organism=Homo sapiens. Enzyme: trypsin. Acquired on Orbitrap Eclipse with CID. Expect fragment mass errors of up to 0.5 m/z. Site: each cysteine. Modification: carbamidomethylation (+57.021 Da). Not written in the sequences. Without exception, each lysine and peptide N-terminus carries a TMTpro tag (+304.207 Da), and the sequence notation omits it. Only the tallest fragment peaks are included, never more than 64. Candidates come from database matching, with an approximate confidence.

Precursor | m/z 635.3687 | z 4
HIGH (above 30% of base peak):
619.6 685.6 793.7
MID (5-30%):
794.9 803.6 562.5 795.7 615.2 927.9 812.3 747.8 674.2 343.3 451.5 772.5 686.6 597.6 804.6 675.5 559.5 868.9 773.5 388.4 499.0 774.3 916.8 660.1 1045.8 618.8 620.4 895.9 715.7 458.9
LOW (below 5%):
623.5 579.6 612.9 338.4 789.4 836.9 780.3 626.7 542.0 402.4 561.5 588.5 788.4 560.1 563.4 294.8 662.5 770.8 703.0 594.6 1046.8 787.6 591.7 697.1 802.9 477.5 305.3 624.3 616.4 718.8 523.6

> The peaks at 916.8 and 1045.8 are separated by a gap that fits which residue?
The step is 129.0; glutamate (E) has residue mass 129.0 and matches it.

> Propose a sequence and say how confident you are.
#1 AADLQLEM(ox)TQKPHK [confident, 99%]

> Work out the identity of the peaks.
y1 +K (451.5); y2 +H (588.5); y3 +P (685.6); y3^2 (343.3); y6^2 +TQK (674.2); y7^2 +M(ox) (747.8); y8^2 +E (812.3); b3 +AAD (562.5); b4 +L (675.5); b5 +Q (803.6); b6 +L (916.8); b7 +E (1045.8); b11^2 (927.9); b3 isotope (563.4); y3 isotope (686.6); b5 isotope (804.6)

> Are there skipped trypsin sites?
Zero.

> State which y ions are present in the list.
y1, y2, y3, y6, y7 and y8.

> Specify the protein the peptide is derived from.
Branched-chain-amino-acid aminotransferase, mitochondrial (BCAT2, O15382), residues 34 to 47.

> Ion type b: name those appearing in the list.
b3, b4, b5, b6, b7 and b11.